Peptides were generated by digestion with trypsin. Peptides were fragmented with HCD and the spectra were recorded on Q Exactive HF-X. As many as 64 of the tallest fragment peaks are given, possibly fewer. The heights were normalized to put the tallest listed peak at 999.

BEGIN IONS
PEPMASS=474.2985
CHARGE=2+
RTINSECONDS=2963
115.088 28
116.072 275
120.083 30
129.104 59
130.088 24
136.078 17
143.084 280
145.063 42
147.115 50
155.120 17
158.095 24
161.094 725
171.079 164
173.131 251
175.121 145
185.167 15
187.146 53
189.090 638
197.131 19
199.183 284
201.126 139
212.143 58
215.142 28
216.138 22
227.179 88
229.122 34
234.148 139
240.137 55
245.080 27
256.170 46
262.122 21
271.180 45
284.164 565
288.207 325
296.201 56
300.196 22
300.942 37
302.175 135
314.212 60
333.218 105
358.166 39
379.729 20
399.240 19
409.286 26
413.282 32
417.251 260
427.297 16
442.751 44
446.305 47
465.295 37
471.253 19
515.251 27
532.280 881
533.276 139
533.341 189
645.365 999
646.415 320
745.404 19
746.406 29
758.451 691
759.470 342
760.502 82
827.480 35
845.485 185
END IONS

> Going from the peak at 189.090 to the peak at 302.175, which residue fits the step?
The residue mass of leucine or isoleucine (L/I) is 113.084, which matches the gap of 113.085.

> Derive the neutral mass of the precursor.
M = (m/z − 1.00728) × 2 = 946.582 Da.

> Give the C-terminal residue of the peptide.
It is lysine (K).

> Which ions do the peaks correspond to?
129.104 is y1-H2O | 130.088 is y1-NH3 | 147.115 is y1 | 161.094 is a2 | 171.079 is b2-H2O | 189.090 is b2 | 215.142 is y4-NH3 2+ | 216.138 is y2-H2O | 234.148 is y2 | 284.164 is b3-H2O | 296.201 is internal ILS-H2O | 300.196 is internal SIV | 302.175 is b3 | 314.212 is internal ILS | 333.218 is y3 | 413.282 is internal LSIV | 427.297 is internal ILSI | 446.305 is y4 | 465.295 is prec-H2O 2+ | 533.341 is y5

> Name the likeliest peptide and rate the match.
STILSIVSK (confidence 0.99)

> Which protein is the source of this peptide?
GTPase Obg (obgE, A0A2R7ZZN9, Carnobacterium divergens), residues 174 to 182; number of other genes with the same peptide: 1.